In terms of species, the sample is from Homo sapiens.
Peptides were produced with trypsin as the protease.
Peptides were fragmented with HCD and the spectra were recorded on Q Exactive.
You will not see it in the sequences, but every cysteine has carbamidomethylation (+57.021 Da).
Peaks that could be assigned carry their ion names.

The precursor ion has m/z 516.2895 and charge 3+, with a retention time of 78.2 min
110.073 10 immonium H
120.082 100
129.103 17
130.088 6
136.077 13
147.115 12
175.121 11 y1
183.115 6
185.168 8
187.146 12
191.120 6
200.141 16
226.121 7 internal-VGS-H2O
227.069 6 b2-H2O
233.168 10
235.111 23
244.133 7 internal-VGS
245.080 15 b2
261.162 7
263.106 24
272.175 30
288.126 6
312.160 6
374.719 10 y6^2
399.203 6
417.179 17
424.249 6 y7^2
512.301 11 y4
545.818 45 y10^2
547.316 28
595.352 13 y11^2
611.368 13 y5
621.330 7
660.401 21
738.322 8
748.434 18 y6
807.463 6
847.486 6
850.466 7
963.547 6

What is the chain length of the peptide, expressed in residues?
14 residues in total.

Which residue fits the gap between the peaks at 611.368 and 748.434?
The gap equals 137.066 and corresponds to histidine (H), which has a residue mass of 137.059.

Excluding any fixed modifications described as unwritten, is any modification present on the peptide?
Nope.

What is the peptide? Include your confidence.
{"EDLVGSVVHVLSHR": "very strong, 99%"}

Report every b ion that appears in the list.
b2.